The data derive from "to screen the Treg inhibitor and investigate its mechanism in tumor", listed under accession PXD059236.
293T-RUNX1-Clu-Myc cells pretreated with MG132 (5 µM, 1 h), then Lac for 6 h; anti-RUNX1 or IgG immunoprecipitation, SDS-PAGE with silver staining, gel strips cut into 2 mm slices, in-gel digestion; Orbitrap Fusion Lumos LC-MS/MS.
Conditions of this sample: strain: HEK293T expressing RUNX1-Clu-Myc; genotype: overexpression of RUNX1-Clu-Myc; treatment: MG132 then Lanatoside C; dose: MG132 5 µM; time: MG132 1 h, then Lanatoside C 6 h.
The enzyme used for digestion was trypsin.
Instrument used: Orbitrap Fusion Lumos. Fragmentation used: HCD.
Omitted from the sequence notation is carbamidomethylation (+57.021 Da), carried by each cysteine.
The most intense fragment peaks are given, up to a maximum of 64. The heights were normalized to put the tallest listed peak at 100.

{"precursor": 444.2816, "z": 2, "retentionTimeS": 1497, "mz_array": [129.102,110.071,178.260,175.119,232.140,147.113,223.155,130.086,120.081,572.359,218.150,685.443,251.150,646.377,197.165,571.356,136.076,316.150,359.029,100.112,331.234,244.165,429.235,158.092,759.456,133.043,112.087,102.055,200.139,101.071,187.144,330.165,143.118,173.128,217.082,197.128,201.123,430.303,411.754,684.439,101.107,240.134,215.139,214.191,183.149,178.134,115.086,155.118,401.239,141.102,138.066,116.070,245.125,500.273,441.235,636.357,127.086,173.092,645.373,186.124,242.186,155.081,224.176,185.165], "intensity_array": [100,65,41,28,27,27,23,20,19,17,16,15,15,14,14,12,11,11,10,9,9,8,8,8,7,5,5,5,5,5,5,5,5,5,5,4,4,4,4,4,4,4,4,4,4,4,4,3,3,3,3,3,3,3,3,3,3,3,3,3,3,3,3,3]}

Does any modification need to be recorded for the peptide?
No modifications to list.

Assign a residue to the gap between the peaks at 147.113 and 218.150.
The spacing comes out at 71.037. That corresponds to alanine (A), residue mass 71.037.

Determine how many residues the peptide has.
Number of residues: 8.

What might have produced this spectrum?
KITDVLAK [99%]

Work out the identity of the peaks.
ion	m/z
y1-18	129.102
y1	147.113
y1-17	130.086
y2	218.150
y6	646.377
y3	331.234
y7	759.456
y2-18	200.139
y2-17	201.123
y4	430.303
a1	101.107
a2	214.191
b4-17	441.235
b2	242.186
b2-18	224.176

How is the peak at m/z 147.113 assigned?
Peak m/z 147.113 -> y1: the last residue (K), charge 1+.

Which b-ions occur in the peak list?
b2.

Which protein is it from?
Protein CMSS1 (CMSS1, Q9BQ75), residues 77 to 84.

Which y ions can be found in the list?
y1, y2, y3, y4, y6 and y7.